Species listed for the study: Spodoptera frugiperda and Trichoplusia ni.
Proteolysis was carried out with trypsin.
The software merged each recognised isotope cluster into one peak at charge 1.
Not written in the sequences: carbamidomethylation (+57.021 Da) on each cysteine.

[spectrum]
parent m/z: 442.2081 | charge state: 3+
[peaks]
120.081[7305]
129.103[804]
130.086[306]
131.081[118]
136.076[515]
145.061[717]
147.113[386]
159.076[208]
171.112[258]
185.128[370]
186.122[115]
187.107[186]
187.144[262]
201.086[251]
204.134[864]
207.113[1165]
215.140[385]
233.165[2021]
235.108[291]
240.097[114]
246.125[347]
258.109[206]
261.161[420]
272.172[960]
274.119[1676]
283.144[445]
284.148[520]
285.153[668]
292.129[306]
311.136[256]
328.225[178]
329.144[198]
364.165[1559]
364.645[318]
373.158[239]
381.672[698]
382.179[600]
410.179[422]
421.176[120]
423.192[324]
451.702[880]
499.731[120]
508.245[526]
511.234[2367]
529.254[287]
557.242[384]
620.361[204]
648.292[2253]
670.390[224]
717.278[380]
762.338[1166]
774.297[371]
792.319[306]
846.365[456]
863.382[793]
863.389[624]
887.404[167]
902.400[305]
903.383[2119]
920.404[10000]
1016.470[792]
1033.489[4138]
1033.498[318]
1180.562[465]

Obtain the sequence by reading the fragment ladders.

In neutral form, the 3+ precursor at m/z 442.2081 has a mass of 1323.602 Da.

Series: y; read from: C-terminus; start: water plus a proton (19.018):
y1 147.113: +128.095 = K
y2 204.134: +57.021 = G
y3 364.165: +160.031 = C(+57.02)
y4 511.234: +147.069 = F
y5 648.292: +137.058 = H
y6 762.338: +114.046 = N
y7 863.382: +101.044 = T
y8 920.404: +57.022 = G
y9 1033.489: +113.085 = L/I
y10 1180.562: +147.073 = F
The gap from the last y ion to the whole peptide (MH+) is 144.05, which corresponds to a gap, perhaps G + S

b ions: N-terminus first, starting mass one proton (1.007):
b2 145.061: +144.054 = a gap, perhaps G + S
b3 292.129: +147.068 = F

What the steps support is [144.054]FLGTNHFCGK; they leave the rest open. Read L as L or I.

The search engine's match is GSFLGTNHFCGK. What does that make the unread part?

144.054 Da is GS, whose residues add up to 144.053.
Total: 1323.603 Da calculated, 1323.602 Da from the precursor.

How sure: almost certain
Identified fragments: 120.08 = Imm-F | 129.10 = y1-H2O | 130.09 = y1-NH3 | 131.08 = internal GT-CO | 145.06 = b2 | 147.11 = y1 | 159.08 = internal GT | 171.11 = internal LG | 186.12 = y2-H2O | 187.11 = y2-NH3 | 204.13 = y2 | 207.11 = internal SF-CO | 233.17 = internal FL-CO | 235.11 = internal SF | 261.16 = internal FL | 274.12 = b3-H2O | 292.13 = b3 | 364.17 = y3 | 373.16 = y6-NH3(2+) | 381.67 = y6(2+) | 410.18 = internal GTNH | 423.19 = y7-H2O(2+) | 451.70 = y8-H2O(2+) | 508.25 = y9-H2O(2+) | 511.23 = y4 | 648.29 = y5 | 762.34 = y6 | 846.37 = y7-NH3 | 863.38 = y7 | 902.40 = y8-H2O | 903.38 = y8-NH3 | 920.40 = y8 | 1016.47 = y9-NH3 | 1033.49 = y9 | 1180.56 = y10